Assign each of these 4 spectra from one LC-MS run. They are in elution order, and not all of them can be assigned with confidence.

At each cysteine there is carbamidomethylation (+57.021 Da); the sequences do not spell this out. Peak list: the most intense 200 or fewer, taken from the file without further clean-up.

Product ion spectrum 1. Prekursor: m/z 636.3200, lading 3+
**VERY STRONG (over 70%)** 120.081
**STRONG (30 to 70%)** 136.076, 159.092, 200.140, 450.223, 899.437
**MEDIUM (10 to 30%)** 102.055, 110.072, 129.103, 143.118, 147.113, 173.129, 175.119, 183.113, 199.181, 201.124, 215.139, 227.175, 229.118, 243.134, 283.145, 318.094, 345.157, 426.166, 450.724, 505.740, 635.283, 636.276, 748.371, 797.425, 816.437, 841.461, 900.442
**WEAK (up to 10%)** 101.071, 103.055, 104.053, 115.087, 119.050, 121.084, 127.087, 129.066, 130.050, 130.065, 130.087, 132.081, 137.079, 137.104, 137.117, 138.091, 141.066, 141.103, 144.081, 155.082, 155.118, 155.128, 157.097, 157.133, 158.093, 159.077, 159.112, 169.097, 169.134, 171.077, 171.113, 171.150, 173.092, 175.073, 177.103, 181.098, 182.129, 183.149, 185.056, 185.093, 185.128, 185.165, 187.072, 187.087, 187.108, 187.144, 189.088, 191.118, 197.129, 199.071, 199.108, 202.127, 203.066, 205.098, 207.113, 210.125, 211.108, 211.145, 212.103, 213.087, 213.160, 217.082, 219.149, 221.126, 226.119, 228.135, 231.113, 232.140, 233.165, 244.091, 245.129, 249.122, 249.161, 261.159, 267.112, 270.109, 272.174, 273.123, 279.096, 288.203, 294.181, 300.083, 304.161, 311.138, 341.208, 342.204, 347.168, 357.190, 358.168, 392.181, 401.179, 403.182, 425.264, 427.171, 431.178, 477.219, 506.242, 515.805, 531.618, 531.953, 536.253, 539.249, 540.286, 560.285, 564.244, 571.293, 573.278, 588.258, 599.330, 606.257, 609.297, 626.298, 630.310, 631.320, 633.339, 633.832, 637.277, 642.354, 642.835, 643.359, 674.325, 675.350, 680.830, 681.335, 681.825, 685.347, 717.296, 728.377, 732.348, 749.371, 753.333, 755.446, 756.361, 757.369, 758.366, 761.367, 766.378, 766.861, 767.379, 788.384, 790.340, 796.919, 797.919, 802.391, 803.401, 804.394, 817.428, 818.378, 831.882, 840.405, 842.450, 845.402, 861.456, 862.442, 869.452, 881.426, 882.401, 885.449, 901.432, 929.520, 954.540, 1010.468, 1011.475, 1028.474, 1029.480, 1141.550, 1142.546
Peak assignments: 101.071 is a1; 102.055 is E immonium; 110.072 is H immonium; 120.081 is F immonium; 121.084 is F immonium 13C; 129.103 is y1-H2O; 130.087 is y1-NH3; 136.076 is Y immonium; 137.079 is Y immonium 13C; 147.113 is y1; 200.140 is a2; 210.125 is b2-H2O; 211.108 is b2-NH3; 228.135 is b2; 294.181 is y2; 342.204 is DIL internal; 357.190 is b3-H2O; 392.181 is YDI internal; 426.166 is FYD internal; 427.171 is FYD internal 13C; 450.223 is y7^2; 450.724 is y7^2 13C; 477.219 is PQNH internal; 505.740 is y8-H2O^2; 506.242 is y8-H2O^2 13C; 539.249 is FYDI internal; 560.285 is y4; 571.293 is y9^2; 630.310 is precursor-H2O^3; 674.325 is y5; 685.347 is y11^2; 748.371 is b6-H2O; 749.371 is b6-H2O 13C; 753.333 is PQNHEF internal; 766.378 is b6; 802.391 is y6; 840.405 is y13^2; 861.456 is b7-H2O; 862.442 is b7-NH3; 881.426 is y7-H2O; 882.401 is y7-NH3; 899.437 is y7; 900.442 is y7 13C; 1010.468 is y8-H2O; 1011.475 is y8-H2O 13C; 1028.474 is y8; 1029.480 is y8 13C; 1141.550 is y9; 1142.546 is y9 13C
Ranked matches:
- QVFYDILEPQNHEFK (very high)
Modifications: none
Formula: C89H127N21O26
Error: +6.3 ppm
Precursor neutral mass: 1905.938 Da

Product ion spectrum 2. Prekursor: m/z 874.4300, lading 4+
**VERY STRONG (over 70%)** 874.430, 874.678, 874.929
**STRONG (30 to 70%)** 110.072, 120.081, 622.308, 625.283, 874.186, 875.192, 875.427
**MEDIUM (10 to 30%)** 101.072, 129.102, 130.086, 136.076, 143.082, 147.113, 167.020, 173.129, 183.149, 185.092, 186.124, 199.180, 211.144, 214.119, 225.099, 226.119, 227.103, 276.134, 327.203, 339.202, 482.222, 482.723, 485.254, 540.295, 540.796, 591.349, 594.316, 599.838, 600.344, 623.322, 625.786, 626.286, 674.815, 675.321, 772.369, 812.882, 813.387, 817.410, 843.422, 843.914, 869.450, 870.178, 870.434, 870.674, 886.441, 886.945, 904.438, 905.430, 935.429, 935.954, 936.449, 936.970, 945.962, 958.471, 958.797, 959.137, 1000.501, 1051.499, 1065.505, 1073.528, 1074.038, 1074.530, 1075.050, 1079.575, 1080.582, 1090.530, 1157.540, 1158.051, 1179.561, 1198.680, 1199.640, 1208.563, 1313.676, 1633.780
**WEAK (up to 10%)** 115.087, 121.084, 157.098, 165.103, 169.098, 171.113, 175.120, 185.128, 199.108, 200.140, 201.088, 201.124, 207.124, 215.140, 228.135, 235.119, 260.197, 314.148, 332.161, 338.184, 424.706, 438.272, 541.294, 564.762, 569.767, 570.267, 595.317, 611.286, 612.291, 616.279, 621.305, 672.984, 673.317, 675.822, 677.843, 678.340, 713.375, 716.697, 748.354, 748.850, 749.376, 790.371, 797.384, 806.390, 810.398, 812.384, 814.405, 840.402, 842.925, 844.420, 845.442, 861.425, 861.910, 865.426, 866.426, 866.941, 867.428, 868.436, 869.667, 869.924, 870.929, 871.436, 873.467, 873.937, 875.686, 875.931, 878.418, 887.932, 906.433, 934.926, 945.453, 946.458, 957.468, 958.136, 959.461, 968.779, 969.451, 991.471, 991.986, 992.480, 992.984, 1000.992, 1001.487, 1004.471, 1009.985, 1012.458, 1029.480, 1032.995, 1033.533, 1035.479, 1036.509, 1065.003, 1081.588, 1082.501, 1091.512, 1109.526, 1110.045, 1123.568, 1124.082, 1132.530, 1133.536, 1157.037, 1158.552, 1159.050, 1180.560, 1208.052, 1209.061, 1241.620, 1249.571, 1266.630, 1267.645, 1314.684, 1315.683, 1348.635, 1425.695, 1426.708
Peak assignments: 101.072 is Q immonium; 110.072 is H immonium; 120.081 is F immonium; 121.084 is F immonium 13C; 129.102 is y1-H2O; 130.086 is y1-NH3; 136.076 is Y immonium; 147.113 is y1; 225.099 is b2; 260.197 is y2; 314.148 is SFP-H2O internal; 332.161 is SFP internal; 338.184 is b3; 424.706 is b7^2; 482.222 is b8^2; 482.723 is b8^2 13C; 485.254 is b4; 540.295 is y9^2; 540.796 is y9^2 13C; 541.294 is y9^2 13C2; 591.349 is y5; 594.316 is a5; 595.317 is a5 13C; 616.279 is b11-H2O^2; 622.308 is b5; 625.283 is b11^2; 625.786 is b11^2 13C; 626.286 is b11^2 13C2; 674.815 is b12^2; 675.321 is b12^2 13C; 675.822 is b12^2 13C2; 748.354 is b13^2; 748.850 is b13^2 13C; 812.384 is b14^2; 812.882 is b14^2 13C; 813.387 is b14^2 13C2; 842.925 is y14^2; 843.422 is y14^2 13C; 861.910 is b15^2; 869.450 is y7; 869.667 is precursor-H2O^4; 869.924 is precursor-NH3^4; 870.178 is precursor-NH3^4 13C; 870.434 is precursor-NH3^4 13C2; 886.441 is y15^2; 886.945 is y15^2 13C; 905.430 is b16^2; 958.136 is y25^3; 958.471 is y25^3 13C; 1073.528 is y18^2; 1074.038 is y18^2 13C; 1074.530 is y18^2 13C2; 1079.575 is y9; 1080.582 is y9 13C; 1081.588 is y9 13C2; 1082.501 is b19-NH3^2; 1090.530 is y28^3; 1208.052 is b21^2; 1208.563 is b21^2 13C; 1209.061 is b21^2 13C2; 1249.571 is b11; 1313.676 is y11; 1314.684 is y11 13C; 1315.683 is y11 13C2; 1348.635 is b12
Ranked matches:
- HSLFHPEDTGQVFQVSHSFPHPLYDMSLLK isolated at M+1 (high)
Modifications: none
Formula: C161H233N41O45S
Precursor neutral mass: 3493.691 Da (M+1 peak)

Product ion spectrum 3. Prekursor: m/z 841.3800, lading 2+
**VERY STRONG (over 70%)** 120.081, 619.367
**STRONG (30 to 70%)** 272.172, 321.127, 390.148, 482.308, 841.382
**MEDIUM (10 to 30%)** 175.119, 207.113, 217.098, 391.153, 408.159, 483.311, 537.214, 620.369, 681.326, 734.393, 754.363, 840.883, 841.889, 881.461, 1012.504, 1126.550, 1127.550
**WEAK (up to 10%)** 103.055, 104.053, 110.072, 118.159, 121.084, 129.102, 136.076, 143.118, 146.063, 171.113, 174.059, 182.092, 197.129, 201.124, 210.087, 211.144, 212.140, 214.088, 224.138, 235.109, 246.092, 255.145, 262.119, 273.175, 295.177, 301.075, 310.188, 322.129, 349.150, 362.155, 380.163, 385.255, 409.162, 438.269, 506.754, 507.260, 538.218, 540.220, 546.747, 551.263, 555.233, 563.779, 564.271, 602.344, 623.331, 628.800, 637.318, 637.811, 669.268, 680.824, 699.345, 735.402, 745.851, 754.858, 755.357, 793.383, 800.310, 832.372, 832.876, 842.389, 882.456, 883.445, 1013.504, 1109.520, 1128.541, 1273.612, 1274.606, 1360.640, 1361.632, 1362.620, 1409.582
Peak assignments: 104.053 is M immonium; 110.072 is H immonium; 120.081 is F immonium; 121.084 is F immonium 13C; 175.119 is y1; 207.113 is FS-CO internal; 211.144 is PI internal; 217.098 is FS-H2O internal; 235.109 is FS internal; 246.092 is NM internal; 255.145 is y2-NH3; 262.119 is FN internal; 272.172 is y2; 273.175 is y2 13C; 349.150 is SFN internal; 385.255 is y3; 482.308 is y4; 483.311 is y4 13C; 506.754 is y8^2; 507.260 is y8^2 13C; 563.779 is y9^2; 602.344 is y5-NH3; 619.367 is y5; 620.369 is y5 13C; 628.800 is y10-NH3^2; 637.318 is y10^2; 680.824 is y11^2; 734.393 is y6; 735.402 is y6 13C; 745.851 is y12-NH3^2; 754.363 is y12^2; 754.858 is y12^2 13C; 755.357 is y12^2 13C2; 832.372 is precursor-H2O^2; 832.876 is precursor-H2O^2 13C; 841.382 is precursor^2; 841.889 is precursor^2 13C; 842.389 is precursor^2 13C2; 881.461 is y7; 1012.504 is y8; 1013.504 is y8 13C; 1109.520 is y9-NH3; 1126.550 is y9; 1127.550 is y9 13C; 1273.612 is y10; 1274.606 is y10 13C; 1360.640 is y11; 1361.632 is y11 13C
Ranked matches:
- (carb)-MFSFNMFDHPIPR (very high)
Modifications: carbamylation on the N-terminus
Formula: C77H108N20O19S2
Error: -5.1 ppm
Precursor neutral mass: 1680.745 Da

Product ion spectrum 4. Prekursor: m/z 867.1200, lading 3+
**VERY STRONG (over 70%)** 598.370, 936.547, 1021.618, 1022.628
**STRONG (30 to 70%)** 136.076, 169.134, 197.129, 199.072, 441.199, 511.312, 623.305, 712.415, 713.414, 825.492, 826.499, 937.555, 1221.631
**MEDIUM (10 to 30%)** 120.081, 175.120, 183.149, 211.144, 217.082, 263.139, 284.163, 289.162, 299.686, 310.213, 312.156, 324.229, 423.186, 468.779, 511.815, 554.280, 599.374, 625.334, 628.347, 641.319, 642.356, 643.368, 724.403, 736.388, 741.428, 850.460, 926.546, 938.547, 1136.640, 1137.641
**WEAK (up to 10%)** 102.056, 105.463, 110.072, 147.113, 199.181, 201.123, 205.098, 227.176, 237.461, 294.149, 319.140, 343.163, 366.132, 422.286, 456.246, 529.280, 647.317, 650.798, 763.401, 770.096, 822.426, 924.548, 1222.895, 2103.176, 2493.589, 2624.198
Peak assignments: 102.056 is E immonium; 120.081 is F immonium; 136.076 is Y immonium; 169.134 is PV-CO internal; 175.120 is y1; 183.149 is PL-CO internal; 197.129 is PV internal; 199.072 is ES-H2O internal; 199.181 is LL-CO internal; 205.098 is b2; 211.144 is PL internal; 217.082 is ES internal; 227.176 is LL internal; 289.162 is y2; 299.686 is y5^2; 310.213 is PVL internal; 312.156 is DPV internal; 319.140 is b3; 324.229 is PLL internal; 366.132 is SYD internal; 511.312 is y9^2; 511.815 is y9^2 13C; 529.280 is b5; 598.370 is y5; 599.374 is y5 13C; 625.334 is b6-NH3; 642.356 is b6; 712.415 is y6; 713.414 is y6 13C; 724.403 is b7-NH3; 741.428 is b7; 825.492 is y7; 826.499 is y7 13C; 924.548 is y8; 1021.618 is y9; 1022.628 is y9 13C; 1136.640 is y10; 1137.641 is y10 13C
Ranked matches:
- FGNPLLVQ(deam)DVESYDPVLNPVLNR (low)
- FGNPLLVQDVESYDPVLNPVLNR isolated at M+1 (low)
A deamidated peptide is hard to tell from a heavier isotope of the unmodified one.
Precursor neutral mass: 2598.338 Da

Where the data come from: This sample is of Homo sapiens origin. FFPE tissue protein extraction, FASP digestion, Super-SILAC heavy standard spike-in, SAX fractionation into six fractions, LC-MS/MS on Q Exactive. The sample: material: prostate tissue, formalin-fixed paraffin-embedded; method: Super-SILAC spike-in standard, SAX fractionation, Q Exactive; extract: whole cell protein extract, FASP digest. Proteolysis was carried out with trypsin. For these spectra the fragmentation method was HCD.